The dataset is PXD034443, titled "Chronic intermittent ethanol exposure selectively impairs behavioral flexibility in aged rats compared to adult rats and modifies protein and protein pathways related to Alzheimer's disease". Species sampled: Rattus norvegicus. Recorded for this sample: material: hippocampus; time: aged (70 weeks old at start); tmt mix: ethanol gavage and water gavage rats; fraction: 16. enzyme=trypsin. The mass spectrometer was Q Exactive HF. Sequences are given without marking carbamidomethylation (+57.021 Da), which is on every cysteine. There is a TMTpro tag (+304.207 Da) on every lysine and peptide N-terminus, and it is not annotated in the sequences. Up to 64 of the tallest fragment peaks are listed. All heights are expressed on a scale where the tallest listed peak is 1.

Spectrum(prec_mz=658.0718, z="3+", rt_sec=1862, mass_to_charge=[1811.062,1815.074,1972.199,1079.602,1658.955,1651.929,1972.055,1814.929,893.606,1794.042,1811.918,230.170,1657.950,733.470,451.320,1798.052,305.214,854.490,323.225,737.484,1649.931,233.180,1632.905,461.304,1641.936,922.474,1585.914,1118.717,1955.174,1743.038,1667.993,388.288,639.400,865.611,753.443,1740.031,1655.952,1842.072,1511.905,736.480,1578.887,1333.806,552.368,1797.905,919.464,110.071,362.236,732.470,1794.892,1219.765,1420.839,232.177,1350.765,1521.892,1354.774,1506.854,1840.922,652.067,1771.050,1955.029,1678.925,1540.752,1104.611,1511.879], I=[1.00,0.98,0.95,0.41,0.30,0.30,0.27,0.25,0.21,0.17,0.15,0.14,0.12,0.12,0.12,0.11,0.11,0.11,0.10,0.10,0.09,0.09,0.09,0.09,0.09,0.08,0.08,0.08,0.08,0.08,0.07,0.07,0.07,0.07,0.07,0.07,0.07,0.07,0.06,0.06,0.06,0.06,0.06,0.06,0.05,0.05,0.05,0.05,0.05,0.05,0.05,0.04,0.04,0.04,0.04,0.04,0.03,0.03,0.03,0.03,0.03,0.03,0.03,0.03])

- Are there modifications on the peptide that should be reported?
  No, none.

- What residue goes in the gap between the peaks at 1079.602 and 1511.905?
  That is a gap of 432.303, so it matches lysine (K) with a TMTpro tag (residue mass 432.302).

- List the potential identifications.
  GVKPQTNSTK
How sure: firm, 99%

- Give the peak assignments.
  305.21  whole tag
362.24  b1
451.32  y1
461.30  b2
552.37  y2
639.40  y3
652.07  precursor-H2O 3+
753.44  y4
854.49  y5
865.61  a3
893.61  b3
1079.60  y7
1118.72  b5
1219.77  b6
1333.81  b7
1420.84  b8
1511.91  y8
1521.89  b9
1972.20  precursor

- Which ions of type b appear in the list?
  b1, b2, b3, b5, b6, b7, b8 and b9.

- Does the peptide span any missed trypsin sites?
  No missed cleavages.